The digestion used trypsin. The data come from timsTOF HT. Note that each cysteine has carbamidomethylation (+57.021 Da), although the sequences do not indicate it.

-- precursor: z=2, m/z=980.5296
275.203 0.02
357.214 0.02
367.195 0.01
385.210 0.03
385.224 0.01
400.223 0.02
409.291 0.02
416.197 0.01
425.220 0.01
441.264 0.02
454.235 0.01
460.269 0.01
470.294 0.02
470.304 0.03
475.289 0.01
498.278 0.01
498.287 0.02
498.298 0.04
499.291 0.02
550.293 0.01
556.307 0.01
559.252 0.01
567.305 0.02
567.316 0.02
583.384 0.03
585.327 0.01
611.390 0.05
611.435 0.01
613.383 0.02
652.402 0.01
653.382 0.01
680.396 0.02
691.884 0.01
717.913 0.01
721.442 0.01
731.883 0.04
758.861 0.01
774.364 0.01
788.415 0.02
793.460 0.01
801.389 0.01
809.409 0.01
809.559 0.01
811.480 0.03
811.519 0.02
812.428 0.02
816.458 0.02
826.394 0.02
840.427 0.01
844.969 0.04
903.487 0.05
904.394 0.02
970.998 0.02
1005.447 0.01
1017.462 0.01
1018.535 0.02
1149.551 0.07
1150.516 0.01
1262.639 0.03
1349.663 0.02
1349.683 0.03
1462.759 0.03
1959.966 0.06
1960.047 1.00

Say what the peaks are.
y4 460.27; y7 816.46; y8 903.49; y9 1018.54; y10 1149.55; y11 1262.64; y12 1349.66; y13 1462.76; y13²⁺ 731.88; y14²⁺ 788.42; y15²⁺ 844.97; b4 385.21; b5 498.29; b8 811.48; b4-H2O 367.20; b7-H2O 680.40; a4 357.21; a5 470.29; p 1960.05

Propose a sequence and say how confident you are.
VGDLIISLMDSNNKDVVK (99%)

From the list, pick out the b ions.
b4, b5 and b8.

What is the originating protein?
Uncharacterized protein (D1632_17985, A0A3M7L9Q6), residues 102 to 119; it is shared, with other genes numbering 1.